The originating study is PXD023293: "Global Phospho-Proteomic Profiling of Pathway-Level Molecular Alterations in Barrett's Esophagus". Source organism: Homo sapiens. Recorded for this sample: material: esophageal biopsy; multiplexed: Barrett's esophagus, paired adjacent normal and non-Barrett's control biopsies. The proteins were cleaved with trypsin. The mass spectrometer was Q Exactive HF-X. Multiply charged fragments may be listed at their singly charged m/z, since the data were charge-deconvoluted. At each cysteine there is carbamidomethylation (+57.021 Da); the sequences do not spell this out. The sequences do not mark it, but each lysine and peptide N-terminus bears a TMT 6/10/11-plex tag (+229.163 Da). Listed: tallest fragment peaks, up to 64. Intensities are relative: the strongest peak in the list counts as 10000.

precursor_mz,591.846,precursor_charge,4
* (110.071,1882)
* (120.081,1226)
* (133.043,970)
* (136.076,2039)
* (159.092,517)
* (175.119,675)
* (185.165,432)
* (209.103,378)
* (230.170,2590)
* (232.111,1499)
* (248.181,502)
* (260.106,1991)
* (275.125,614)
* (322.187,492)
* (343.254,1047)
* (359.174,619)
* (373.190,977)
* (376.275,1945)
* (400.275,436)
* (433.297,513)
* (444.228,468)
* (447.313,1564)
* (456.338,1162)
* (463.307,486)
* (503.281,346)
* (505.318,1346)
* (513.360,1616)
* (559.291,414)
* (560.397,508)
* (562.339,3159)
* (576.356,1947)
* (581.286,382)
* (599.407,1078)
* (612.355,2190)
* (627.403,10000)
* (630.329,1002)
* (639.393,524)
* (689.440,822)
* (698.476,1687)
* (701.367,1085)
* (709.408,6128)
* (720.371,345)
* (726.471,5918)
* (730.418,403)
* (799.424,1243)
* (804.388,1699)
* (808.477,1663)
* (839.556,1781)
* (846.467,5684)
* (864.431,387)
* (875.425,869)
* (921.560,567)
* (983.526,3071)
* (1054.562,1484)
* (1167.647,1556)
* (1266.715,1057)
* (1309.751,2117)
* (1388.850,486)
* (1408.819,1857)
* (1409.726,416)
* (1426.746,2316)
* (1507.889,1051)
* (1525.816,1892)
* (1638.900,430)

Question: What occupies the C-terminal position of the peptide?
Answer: Glutamate, written E.

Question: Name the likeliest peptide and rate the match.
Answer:
1) LLGNVLVCVLAHHFGKE	firm, 99%

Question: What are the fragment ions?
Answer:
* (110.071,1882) imm. H
* (120.081,1226) imm. F
* (133.043,970) imm. C(cam)
* (136.076,2039) none
* (159.092,517) none
* (175.119,675) none
* (185.165,432) none
* (209.103,378) int. AH
* (230.170,2590) cleaved tag
* (232.111,1499) int. VC-CO
* (248.181,502) none
* (260.106,1991) int. VC
* (275.125,614) int. HH
* (322.187,492) int. LAH
* (343.254,1047) b1
* (359.174,619) int. VCV
* (373.190,977) int. LVC
* (376.275,1945) none
* (400.275,436) none
* (433.297,513) none
* (444.228,468) int. CVLA
* (447.313,1564) none
* (456.338,1162) b2
* (463.307,486) none
* (503.281,346) none
* (505.318,1346) y2
* (513.360,1616) b3
* (559.291,414) none
* (560.397,508) none
* (562.339,3159) y3
* (576.356,1947) none
* (581.286,382) none
* (599.407,1078) a4
* (612.355,2190) none
* (627.403,10000) b4
* (630.329,1002) none
* (639.393,524) none
* (689.440,822) none
* (698.476,1687) a5
* (701.367,1085) none
* (709.408,6128) y4
* (720.371,345) none
* (726.471,5918) b5
* (730.418,403) none
* (799.424,1243) none
* (804.388,1699) none
* (808.477,1663) none
* (839.556,1781) b6
* (846.467,5684) y5
* (864.431,387) none
* (875.425,869) none
* (921.560,567) none
* (983.526,3071) y6
* (1054.562,1484) y7
* (1167.647,1556) y8
* (1266.715,1057) y9
* (1309.751,2117) none
* (1388.850,486) none
* (1408.819,1857) none
* (1409.726,416) y10-NH3
* (1426.746,2316) y10
* (1507.889,1051) none
* (1525.816,1892) y11
* (1638.900,430) y12

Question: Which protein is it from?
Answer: Hemoglobin subunit beta (HBB, P68871), residues 106 to 122.

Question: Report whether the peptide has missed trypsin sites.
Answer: Yes: after K16 (1 in all).

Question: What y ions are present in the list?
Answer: y2, y3, y4, y5, y6, y7, y8, y9, y10, y11 and y12.